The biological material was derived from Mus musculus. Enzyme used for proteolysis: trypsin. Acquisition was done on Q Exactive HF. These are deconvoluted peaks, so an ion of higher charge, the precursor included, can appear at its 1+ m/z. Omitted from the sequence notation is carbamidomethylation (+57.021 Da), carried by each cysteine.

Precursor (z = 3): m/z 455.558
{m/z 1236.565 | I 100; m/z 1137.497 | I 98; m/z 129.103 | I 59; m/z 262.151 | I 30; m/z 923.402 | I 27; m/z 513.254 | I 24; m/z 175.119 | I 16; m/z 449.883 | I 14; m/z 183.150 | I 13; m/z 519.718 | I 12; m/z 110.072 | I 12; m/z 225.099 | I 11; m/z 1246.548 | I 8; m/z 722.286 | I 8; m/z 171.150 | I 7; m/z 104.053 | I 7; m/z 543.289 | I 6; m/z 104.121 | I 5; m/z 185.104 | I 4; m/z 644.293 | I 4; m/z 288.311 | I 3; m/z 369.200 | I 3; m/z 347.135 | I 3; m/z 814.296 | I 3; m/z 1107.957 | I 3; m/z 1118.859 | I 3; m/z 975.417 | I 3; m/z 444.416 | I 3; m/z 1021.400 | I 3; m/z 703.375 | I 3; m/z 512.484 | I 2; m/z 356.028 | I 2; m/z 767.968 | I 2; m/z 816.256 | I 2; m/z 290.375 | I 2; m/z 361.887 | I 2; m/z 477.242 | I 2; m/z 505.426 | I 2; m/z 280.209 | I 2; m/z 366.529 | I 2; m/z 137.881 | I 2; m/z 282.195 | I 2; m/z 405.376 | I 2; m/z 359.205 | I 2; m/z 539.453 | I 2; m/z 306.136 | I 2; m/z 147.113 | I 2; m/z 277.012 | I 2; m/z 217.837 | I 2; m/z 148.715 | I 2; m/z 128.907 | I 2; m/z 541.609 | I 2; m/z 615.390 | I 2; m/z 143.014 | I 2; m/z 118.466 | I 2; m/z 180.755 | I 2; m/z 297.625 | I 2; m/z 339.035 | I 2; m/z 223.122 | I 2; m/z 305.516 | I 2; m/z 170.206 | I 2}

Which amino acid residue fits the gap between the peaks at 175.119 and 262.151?
It works out to 87.032, which fits serine (S) (residue mass 87.032).

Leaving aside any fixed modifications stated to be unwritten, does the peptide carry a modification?
Negative.

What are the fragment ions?
175.119,y1 +R
262.151,y2 +S
923.402,y7
519.718,y8^2+ +D
1137.497,y9 +V
1236.565,y10 +V
1021.400,y8-17
449.883,parent-17^3+

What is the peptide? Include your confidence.
- KVVDCSREESR: 0.99

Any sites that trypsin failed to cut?
2; cleavage was missed after K1 and R7.